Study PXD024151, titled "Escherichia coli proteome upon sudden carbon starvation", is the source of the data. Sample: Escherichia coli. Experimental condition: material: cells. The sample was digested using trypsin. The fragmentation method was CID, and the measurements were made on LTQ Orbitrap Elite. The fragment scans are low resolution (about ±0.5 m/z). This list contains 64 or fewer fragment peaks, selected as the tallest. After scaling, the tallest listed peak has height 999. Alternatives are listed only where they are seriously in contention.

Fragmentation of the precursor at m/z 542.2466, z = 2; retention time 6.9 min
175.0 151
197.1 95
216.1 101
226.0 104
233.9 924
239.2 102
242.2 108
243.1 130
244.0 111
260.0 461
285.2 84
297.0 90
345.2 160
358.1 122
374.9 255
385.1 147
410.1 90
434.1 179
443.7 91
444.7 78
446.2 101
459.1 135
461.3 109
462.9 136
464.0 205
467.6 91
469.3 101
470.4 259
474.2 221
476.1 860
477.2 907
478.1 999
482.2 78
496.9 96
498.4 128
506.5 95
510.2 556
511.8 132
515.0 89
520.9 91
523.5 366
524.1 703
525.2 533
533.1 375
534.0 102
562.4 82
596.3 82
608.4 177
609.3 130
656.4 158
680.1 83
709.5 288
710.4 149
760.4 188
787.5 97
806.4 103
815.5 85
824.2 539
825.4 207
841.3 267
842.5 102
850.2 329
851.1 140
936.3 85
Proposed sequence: MQDM(+15.99)KAESK, confident, 99%
Modifications: oxidation on M4
Chemical formula: C42H74N12O17S2
Calculated mass: 1082.4736 Da
Precursor error: +4.6 ppm
Explained intensity: 32%
From protein: PTS system mannitol-specific EIICBA component (mtlA, P00550)
Location: 352-360
Measured neutral mass: 1082.479 Da
Identified fragments:
  233.9 y2
  434.1 y4
  562.4 y5
  824.2 y7
  477.2 y8++
  260.0 b2
  374.9 b3
  850.2 b7
  216.1 y2-H2O
  358.1 b3-NH3
  533.1 p-H2O++
  825.4 y7 isotope
  851.1 b7 isotope